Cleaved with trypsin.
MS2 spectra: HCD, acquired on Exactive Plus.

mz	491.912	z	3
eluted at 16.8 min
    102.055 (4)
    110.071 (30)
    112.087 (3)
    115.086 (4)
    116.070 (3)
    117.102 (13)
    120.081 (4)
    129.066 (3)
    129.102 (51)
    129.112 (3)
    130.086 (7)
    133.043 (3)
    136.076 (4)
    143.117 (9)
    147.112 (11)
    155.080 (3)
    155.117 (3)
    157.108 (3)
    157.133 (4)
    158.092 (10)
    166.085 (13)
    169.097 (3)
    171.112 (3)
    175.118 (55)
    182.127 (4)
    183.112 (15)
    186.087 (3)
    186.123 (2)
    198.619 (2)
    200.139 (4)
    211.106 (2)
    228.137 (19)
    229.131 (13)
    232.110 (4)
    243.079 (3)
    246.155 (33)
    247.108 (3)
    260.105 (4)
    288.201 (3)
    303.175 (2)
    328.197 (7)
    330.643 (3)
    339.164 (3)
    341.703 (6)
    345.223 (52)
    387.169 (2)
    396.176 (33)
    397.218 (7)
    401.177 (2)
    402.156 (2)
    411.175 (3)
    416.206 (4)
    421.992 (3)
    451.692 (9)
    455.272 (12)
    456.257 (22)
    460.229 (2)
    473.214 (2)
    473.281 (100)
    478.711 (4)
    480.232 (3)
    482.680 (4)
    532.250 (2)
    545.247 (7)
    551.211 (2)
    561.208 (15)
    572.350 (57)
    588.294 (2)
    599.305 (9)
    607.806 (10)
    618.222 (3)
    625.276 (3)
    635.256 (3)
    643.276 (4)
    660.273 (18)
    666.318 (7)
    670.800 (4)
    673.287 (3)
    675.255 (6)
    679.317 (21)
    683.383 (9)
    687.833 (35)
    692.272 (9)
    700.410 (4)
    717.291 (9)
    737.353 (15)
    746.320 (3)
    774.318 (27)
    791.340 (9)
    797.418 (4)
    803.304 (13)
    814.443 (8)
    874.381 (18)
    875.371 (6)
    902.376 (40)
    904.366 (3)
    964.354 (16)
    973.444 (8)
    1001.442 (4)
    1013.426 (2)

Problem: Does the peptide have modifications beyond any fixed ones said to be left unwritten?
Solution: Yes - carbamidomethylation on C2 and deamidation on N5.

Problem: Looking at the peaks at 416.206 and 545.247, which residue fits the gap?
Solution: Taking the difference yields 129.041, in agreement with glutamate (E), residue mass 129.043.

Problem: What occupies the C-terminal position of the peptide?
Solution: Arginine (R).

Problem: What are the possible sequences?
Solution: VC[Carbamidomethyl]REN[Deamidated]GGQVQVAR - secure

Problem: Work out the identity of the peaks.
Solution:
- y4, 473.281
- y5, 572.350
- y1, 175.118
- y3, 345.223
- b8, 902.376
- y12++, 687.833
- y2, 246.155
- b7, 774.318
- y4-NH3, 456.257
- y12-NH3++, 679.317
- b5, 660.273
- a8, 874.381
- internal-C[Carbamidomethyl]REN[Deamidated], 561.208
- y2-NH3, 229.131
- y4-H2O, 455.272
- y1-NH3, 158.092
- y11++, 607.806
- internal-VA-CO, 143.117
- y11-NH3++, 599.305
- b8++, 451.692
- b6, 717.291
- y6-NH3, 683.383
- a9, 973.444
- y8, 814.443
- b4, 545.247
- y3-NH3, 328.197
- immonium E, 102.055
- y8-NH3, 797.418
- a2, 232.110
- b2, 260.105
- b3, 416.206
- y6, 700.410
- b9, 1001.442
- internal-VA, 171.112
- immonium C(cam), 133.043
- immonium R, 129.112
- internal-GQ, 186.087
- immonium R-NH3, 112.087
- a7, 746.320
- y1-H2O, 157.108
- b5++, 330.643
- internal-REN[Deamidated], 401.177